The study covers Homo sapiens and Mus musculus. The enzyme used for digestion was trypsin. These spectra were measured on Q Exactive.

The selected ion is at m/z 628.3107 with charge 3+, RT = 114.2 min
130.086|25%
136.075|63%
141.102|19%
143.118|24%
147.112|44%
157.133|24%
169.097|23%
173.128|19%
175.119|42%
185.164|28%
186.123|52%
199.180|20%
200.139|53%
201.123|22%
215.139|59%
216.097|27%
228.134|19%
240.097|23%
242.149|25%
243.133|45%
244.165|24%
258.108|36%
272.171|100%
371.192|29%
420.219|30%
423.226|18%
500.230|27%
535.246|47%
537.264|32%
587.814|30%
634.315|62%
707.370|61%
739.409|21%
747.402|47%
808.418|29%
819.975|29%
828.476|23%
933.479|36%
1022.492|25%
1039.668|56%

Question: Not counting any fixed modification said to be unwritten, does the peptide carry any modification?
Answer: No reportable modification.

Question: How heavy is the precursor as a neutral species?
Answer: 1881.910 Da, from (m/z − 1.00728) × 3.

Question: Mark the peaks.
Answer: 707.37 -> y6, 215.14 -> a2, 243.13 -> b2, 147.11 -> y1, 537.26 -> y4, 371.19 -> b3, 808.42 -> y7, 500.23 -> b4, 130.09 -> y1-NH3, 423.23 -> y3

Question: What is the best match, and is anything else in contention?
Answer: LEQELFSGGNTGINFEK (confident)